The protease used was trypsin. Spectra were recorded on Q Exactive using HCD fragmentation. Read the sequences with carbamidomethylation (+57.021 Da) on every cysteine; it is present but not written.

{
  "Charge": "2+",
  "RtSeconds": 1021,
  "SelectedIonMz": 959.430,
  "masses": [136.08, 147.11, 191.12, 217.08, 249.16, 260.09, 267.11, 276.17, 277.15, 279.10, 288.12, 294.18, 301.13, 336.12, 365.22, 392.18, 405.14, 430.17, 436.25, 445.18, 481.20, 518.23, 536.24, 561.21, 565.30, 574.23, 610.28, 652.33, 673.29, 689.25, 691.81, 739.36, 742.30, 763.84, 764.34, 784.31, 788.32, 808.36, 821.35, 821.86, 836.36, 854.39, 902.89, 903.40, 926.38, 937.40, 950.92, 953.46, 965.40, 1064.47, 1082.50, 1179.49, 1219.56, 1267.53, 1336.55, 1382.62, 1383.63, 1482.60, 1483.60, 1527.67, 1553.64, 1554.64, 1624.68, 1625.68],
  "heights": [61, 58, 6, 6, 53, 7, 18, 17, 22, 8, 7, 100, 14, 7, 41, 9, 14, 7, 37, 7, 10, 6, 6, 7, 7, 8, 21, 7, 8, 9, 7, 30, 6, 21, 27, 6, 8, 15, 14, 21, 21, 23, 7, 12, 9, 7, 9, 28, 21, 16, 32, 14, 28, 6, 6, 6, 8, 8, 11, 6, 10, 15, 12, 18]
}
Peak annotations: 147.11 is y(1) | 294.18 is y(2) | 365.22 is y(3) | 436.25 is y(4) | 565.30 is y(5) | 652.33 is y(6) | 739.36 is y(7) | 854.39 is y(8) | 953.46 is y(9) | 1082.50 is y(10) | 1219.56 is y(11) | 610.28 is y(11)(2+) | 1382.62 is y(12) | 691.81 is y(12)(2+) | 763.84 is y(14)(2+) | 821.35 is y(15)(2+) | 902.89 is y(16)(2+) | 277.15 is b(2) | 392.18 is b(3) | 536.24 is b(5) | 836.36 is b(7) | 965.40 is b(8) | 1064.47 is b(9) | 1179.49 is b(10) | 1482.60 is b(13) | 1553.64 is b(14) | 1624.68 is b(15) | 276.17 is y(2)-H2O | 518.23 is b(5)-H2O | 249.16 is a(2) | 808.36 is a(7) | 937.40 is a(8) | 950.92 is parent-NH3(2+) | 217.08 is internal SE | 260.09 is internal DGS | 267.11 is internal HE | 279.10 is internal YD | 288.12 is internal SEA | 301.13 is internal YH | 336.12 is internal YDG | 430.17 is internal YHE | 445.18 is internal GSYH | 481.20 is internal HEVD | 136.08 is Imm-Y | 764.34 is y(14)(2+) isotope | 821.86 is y(15)(2+) isotope | 903.40 is y(16)(2+) isotope | 1383.63 is y(12) isotope | 1483.60 is b(13) isotope | 1554.64 is b(14) isotope | 1625.68 is b(15) isotope
Shortlist:
#1 LYDGSYHEVDSSEAAFK (0.99)
Chemical formula: C85H120N20O31
Theoretical neutral mass: 1916.8428 Da
Cleavages seen: 15 of 16
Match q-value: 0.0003
Stretches of unproven order: G4-S5